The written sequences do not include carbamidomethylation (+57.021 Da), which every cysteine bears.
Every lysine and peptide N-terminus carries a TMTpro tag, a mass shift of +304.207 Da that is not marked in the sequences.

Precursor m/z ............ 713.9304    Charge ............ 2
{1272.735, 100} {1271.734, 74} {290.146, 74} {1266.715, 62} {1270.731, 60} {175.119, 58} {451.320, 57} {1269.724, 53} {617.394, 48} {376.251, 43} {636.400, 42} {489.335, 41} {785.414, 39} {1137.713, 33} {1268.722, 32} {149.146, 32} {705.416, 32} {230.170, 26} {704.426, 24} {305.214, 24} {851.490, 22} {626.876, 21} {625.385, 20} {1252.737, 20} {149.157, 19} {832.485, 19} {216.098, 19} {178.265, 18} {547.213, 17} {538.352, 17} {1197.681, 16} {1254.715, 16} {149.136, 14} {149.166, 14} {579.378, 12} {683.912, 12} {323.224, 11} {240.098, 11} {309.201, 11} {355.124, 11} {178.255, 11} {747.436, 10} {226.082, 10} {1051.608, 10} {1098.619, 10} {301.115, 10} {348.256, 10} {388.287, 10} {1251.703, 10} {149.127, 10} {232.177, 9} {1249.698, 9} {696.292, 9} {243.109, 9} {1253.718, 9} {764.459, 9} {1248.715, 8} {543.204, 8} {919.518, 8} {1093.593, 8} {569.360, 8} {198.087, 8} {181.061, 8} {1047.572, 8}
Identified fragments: 175.12 [y1]; 290.15 [y2]; 1051.61 [y6]; 376.25 [b1]; 1137.71 [b5]; 569.36 [b5++]; 1252.74 [b6]; 626.88 [b6++]; 348.26 [a1]; 705.42 [prec-NH3++]; 305.21 [intact tag]
ID: ATLKDDR
Estimated confidence: possible, 45%

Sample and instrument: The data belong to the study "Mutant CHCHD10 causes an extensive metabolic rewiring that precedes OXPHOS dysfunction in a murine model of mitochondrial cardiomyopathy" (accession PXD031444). The origin of the sample is Mus musculus. Conditions of this sample: material: heart. Digestion of the proteins employed trypsin. How were the spectra acquired? On Orbitrap Fusion Lumos, using HCD.